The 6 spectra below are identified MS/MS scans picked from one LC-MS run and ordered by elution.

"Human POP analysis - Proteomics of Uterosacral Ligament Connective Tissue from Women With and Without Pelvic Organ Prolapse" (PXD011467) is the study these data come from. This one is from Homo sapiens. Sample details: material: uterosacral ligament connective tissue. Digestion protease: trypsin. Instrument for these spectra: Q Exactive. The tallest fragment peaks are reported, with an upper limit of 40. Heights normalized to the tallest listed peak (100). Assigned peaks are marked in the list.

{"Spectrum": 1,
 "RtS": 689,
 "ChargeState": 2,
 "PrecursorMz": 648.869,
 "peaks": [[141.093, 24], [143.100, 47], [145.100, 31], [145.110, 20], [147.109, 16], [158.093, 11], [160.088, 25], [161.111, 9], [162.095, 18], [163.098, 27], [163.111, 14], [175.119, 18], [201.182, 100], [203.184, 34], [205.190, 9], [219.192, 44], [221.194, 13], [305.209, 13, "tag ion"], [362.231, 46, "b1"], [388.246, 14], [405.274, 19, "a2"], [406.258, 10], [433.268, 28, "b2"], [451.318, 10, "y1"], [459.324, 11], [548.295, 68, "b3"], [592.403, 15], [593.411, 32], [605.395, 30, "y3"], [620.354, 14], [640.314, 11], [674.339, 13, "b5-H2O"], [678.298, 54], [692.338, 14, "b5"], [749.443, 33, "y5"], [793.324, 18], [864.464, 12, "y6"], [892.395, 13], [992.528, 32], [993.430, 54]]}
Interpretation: (+304.21)-GADGSPGK(+304.21)
Reliability: secure
Backbone bonds with an ion: 5 of 7; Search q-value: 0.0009; Source protein: Collagen alpha-1(I) chain (COL1A1, P02452); Species: Homo sapiens

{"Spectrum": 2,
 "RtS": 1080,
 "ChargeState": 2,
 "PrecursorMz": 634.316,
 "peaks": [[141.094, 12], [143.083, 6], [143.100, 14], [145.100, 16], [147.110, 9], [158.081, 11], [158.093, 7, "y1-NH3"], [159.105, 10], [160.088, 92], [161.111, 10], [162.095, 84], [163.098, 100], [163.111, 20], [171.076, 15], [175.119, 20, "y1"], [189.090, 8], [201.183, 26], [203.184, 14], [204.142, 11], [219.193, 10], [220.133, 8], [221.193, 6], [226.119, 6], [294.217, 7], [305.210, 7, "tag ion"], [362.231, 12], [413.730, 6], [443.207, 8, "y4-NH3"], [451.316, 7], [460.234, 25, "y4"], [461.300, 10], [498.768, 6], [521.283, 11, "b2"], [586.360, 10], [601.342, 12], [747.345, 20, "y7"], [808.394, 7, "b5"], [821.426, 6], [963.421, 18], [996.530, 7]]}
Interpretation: (+304.21)-TDTGEPMGR
Reliability: probable
Backbone bonds with an ion: 3 of 8; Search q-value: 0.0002; Source protein: Heat shock protein HSP 90-alpha (HSP90AA1, P07900); Species: Homo sapiens

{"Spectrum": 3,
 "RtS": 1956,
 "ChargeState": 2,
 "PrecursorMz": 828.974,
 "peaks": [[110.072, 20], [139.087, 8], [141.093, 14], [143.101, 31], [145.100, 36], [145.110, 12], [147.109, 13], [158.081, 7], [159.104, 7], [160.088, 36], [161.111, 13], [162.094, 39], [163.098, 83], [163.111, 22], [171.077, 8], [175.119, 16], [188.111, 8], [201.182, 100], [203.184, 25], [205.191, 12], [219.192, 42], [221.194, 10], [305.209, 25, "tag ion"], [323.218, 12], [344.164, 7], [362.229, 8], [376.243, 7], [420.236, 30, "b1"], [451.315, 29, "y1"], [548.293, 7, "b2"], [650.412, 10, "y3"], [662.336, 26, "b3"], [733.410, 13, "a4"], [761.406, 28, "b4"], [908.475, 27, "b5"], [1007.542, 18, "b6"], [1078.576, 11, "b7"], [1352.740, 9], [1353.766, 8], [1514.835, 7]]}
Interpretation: (+304.21)-DQNVFVAQK(+304.21)
Reliability: secure
Backbone bonds with an ion: 8 of 8; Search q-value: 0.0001; Source protein: Collagen alpha-3(VI) chain (COL6A3, P12111); Species: Homo sapiens

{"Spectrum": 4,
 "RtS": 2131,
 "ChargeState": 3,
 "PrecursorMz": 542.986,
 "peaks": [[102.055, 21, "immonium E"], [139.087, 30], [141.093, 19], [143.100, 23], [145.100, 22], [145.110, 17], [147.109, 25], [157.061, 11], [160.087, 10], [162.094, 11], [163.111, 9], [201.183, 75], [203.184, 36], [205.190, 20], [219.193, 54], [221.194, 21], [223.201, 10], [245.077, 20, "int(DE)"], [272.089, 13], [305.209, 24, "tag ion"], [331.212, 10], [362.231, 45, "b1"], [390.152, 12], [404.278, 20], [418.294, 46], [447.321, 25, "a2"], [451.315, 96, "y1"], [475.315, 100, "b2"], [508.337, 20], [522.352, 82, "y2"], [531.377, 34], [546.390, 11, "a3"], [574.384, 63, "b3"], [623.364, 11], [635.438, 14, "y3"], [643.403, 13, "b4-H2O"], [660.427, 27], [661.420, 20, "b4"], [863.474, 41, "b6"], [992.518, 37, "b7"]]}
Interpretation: (+304.21)-GLVSSDELAK(+304.21)
Reliability: secure
Backbone bonds with an ion: 8 of 9; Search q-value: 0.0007; Source protein: Spectrin alpha chain, non-erythrocytic 1 (SPTAN1, Q13813); Species: Homo sapiens

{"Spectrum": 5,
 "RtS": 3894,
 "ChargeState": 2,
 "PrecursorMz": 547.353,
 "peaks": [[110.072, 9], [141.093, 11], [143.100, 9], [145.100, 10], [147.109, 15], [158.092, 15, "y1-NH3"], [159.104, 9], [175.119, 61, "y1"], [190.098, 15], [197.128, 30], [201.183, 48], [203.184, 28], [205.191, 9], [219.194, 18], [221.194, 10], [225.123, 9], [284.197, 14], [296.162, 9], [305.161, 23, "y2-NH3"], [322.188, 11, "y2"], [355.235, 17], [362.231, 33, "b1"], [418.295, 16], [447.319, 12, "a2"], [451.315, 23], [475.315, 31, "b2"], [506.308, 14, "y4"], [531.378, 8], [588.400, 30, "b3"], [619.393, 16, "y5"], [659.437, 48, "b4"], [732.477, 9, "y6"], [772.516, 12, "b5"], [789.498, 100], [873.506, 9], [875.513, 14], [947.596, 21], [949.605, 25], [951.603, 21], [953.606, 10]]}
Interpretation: (+304.21)-GILAIFR
Reliability: secure
Backbone bonds with an ion: 6 of 6; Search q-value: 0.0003; Source protein: Leiomodin-1 (LMOD1, P29536); Species: Homo sapiens

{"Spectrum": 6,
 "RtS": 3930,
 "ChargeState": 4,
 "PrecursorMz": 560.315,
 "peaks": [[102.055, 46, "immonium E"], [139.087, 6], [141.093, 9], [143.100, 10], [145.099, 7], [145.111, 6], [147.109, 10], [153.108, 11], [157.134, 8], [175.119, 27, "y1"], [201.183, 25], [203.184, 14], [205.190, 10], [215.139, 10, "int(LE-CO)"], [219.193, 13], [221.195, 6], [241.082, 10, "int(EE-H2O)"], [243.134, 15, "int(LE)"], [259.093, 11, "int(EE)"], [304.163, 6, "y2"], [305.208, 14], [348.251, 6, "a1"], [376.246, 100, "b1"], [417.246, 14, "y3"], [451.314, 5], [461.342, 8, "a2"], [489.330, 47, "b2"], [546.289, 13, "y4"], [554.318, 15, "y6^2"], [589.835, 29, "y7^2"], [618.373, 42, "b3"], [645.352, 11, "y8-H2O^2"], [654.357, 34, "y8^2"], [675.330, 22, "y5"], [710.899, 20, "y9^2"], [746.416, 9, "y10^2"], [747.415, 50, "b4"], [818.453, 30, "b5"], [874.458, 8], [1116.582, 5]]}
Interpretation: (+304.21)-ALEEALEAK(+304.21)EELER
Reliability: secure
Backbone bonds with an ion: 13 of 13; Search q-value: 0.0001; Source protein: Myosin-11 (MYH11, P35749); Species: Homo sapiens